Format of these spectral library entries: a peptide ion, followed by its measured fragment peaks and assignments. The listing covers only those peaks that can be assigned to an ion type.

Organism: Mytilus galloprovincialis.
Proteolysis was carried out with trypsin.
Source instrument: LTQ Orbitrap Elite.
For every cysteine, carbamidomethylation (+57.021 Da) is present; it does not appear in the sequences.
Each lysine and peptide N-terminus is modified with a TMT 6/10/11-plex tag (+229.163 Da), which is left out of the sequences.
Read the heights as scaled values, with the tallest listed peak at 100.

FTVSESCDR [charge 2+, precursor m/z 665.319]
112.0868	7	imm. R-17
120.0807	6	imm. F
133.0430	15	imm. C(cam)
158.0923	10	y(1)-17
175.1191	61	y(1)
230.1702	100	whole tag
273.1193	12	y(2)-17
290.1459	8	y(2)
349.2439	17	a(1)
377.2385	18	b(1)
433.1494	10	y(3)-17
450.2908	7	a(2)
478.2869	22	b(2)
520.1801	7	y(4)-17
537.2090	18	y(4)
577.3547	15	b(3)
753.2834	7	y(6)
793.4279	12	b(5)
852.3536	9	y(7)
953.3993	15	y(8)
Assignment confidence: 99%

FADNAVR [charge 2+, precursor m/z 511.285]
158.0923	16	y(1)-17
175.1191	53	y(1)
230.1699	100	whole tag
257.1605	12	y(2)-17
377.2386	11	b(1)
448.2754	13	b(2)
459.2673	36	y(4)
563.3019	64	b(3)
677.3455	52	b(4)
720.3879	18	a(5)
748.3818	19	b(5)
1021.5607	18	p
Assignment confidence: 99%

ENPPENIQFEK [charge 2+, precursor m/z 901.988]
230.1702	100	whole tag
324.1549	5	internal PPE
331.2173	26	a(1)
341.1449	14	internal PEN
359.2128	41	b(1)
376.2756	27	y(1)
438.1982	17	internal NPPE
456.2280	5	b(2)-17
473.2550	54	b(2)
505.3175	11	y(2)
551.2821	9	internal PPENI
570.3076	13	b(3)
652.3855	21	y(3)
679.3384	7	internal PPENIQ
763.4149	7	y(4)-17
780.4460	23	y(4)
796.4067	9	b(5)
893.5212	8	y(5)
910.4437	17	b(6)
1007.5588	9	y(6)
1233.6705	8	y(8)
1330.7156	17	y(9)
Assignment confidence: 99%

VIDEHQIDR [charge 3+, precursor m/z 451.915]
101.0702	4	imm. Q
102.0547	7	imm. E
110.0712	100	imm. H
158.0925	8	y(1)-17
175.1189	56	y(1)
230.1703	31	whole tag
249.0982	11	internal EH-18
266.1250	5	internal HQ
267.1093	6	internal EH
273.1196	17	y(2)-17
290.1461	14	y(2)
301.2439	21	a(1)
329.2386	43	b(1)
334.6772	5	y(5)^2+
403.2303	25	y(3)
442.3228	19	b(2)
513.2780	6	y(4)-18
514.2615	21	y(4)-17
531.2888	49	y(4)
557.3500	93	b(3)
658.3973	25	a(4)
668.3466	9	y(5)
686.3925	30	b(4)
912.4170	7	y(7)
Assignment confidence: 99%

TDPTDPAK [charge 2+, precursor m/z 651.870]
230.1703	100	whole tag
303.2231	7	a(1)
314.1359	5	internal DPT
331.2179	14	b(1)
376.2756	35	y(1)
446.2455	83	b(2)
447.3137	7	y(2)
544.3653	93	y(3)
659.3915	5	y(4)
741.3593	4	b(5)-18
759.3727	40	b(5)
857.4933	33	y(6)
Assignment confidence: 99%